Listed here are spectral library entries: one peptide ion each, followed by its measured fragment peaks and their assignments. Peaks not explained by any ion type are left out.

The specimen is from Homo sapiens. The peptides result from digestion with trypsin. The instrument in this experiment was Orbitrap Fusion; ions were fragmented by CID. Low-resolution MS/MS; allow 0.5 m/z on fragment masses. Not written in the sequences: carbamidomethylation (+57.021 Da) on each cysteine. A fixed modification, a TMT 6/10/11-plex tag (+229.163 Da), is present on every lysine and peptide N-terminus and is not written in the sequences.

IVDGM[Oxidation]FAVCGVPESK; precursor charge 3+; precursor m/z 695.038
345.36|0.309 "y4++"
376.25|0.117 "y1"
463.34|0.244 "y2"
464.38|0.081 "y2 isotope"
490.51|0.497 "b7++"
540.06|1.000 "b8++"
588.34|0.097 "y9++"
592.32|0.285 "y3"
620.22|0.191 "b9++"
648.60|0.295 "b10++"
671.44|0.161 "y4-H2O"
802.12|0.080 "b13-H2O++"
845.24|0.091 "y6 or b14-H2O++"
1394.60|0.093 "b11"
1395.62|0.096 "b11 isotope"
Confidence: very high

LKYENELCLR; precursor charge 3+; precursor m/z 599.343
350.85|0.158 "b2++"
496.91|0.592 "b4++"
553.98|0.355 "b5++"
561.32|0.316 "y4"
593.61|0.417 "precursor-H2O+++"
618.49|1.000 "b6++"
674.97|0.649 "b7++"
727.79|0.170 "y9++"
755.18|0.734 "b8++"
811.36|0.274 "b9++"
Confidence: very high

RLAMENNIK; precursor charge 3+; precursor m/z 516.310
351.29|0.052 "b4++"
376.35|0.653 "y1"
377.47|0.074 "y1 isotope"
415.96|0.384 "b5++"
472.96|0.455 "b6++"
489.63|0.352 "y6++ or y2"
510.68|1.000 "precursor-H2O+++"
529.98|0.465 "b7++"
553.38|0.134 "b3-NH3"
572.52|0.182 "y8-H2O++"
586.63|0.284 "b8++"
603.38|0.129 "y3"
717.40|0.147 "y4"
813.55|0.073 "b5-NH3"
830.54|0.063 "b5"
Confidence: very high